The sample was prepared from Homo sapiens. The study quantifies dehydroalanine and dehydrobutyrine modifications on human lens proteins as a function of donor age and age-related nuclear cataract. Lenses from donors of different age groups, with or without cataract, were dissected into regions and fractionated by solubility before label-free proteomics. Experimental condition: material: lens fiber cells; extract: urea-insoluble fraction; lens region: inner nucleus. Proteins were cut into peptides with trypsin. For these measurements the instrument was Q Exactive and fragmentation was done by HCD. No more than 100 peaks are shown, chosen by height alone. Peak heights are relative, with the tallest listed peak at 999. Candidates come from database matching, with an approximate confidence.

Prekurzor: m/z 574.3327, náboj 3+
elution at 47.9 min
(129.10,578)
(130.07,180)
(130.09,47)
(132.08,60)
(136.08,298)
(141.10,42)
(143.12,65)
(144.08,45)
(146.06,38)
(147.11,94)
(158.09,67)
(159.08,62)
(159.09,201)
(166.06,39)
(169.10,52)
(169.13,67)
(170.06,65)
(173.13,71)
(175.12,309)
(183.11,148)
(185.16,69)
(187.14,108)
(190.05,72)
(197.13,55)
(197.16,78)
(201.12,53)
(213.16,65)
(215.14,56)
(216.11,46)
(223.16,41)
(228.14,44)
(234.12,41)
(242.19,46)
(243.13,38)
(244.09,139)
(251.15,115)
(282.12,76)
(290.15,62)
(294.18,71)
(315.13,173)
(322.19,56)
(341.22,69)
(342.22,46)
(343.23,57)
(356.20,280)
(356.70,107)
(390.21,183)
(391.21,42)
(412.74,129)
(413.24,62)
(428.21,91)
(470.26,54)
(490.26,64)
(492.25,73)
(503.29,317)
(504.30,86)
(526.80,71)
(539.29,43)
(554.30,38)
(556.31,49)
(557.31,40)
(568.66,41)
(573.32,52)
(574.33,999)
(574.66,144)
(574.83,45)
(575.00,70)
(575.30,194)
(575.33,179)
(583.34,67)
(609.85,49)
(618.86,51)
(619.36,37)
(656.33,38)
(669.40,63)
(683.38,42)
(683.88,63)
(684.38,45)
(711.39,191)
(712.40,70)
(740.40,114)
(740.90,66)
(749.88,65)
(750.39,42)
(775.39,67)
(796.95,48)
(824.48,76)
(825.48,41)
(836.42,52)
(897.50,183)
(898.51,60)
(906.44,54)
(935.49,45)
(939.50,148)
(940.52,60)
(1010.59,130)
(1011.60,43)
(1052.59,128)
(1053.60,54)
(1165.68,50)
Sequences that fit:
1. KLNQ[Deamidated]ALLDLHALGSAR, medium, 80%
2. KLN[Deamidated]QALLDLHALGSAR, very low, 20%
Too few site-determining ions to place the modification firmly.
From protein: Ferritin light chain (FTL, P02792)
Annotation, taking the likeliest candidate:
y1 175.12
y4 390.21
y5 503.29
y7 711.39
y7(2+) 356.20
y8 824.48
y8(2+) 412.74
y9 939.50
y9(2+) 470.26
y10 1052.59
y10(2+) 526.80
y11 1165.68
y11(2+) 583.34
y12(2+) 618.86
y13(2+) 683.38
y14(2+) 740.40
y15(2+) 796.95
b2 242.19
b4(2+) 243.13
b5 556.31
b6 669.40
b8 897.50
b9 1010.59
b11(2+) 609.85
y1-17 158.09
y6-17 557.31
b5-17 539.29
precursor-17(3+) 568.66
precursor(3+) 574.33
internal NQ[Deamidated]A 315.13
internal LHA 322.19
internal ALLD 413.24
internal LNQ[Deamidated]A 428.21
y7(2+) isotope 356.70
y4 isotope 391.21
y5 isotope 504.30
precursor(3+) isotope 574.66
precursor(3+) 2nd isotope 575.00
y12(2+) isotope 619.36
y13(2+) isotope 683.88
y13(2+) 2nd isotope 684.38
y7 isotope 712.40
y14(2+) isotope 740.90
y8 isotope 825.48
b8 isotope 898.51
b9 isotope 1011.60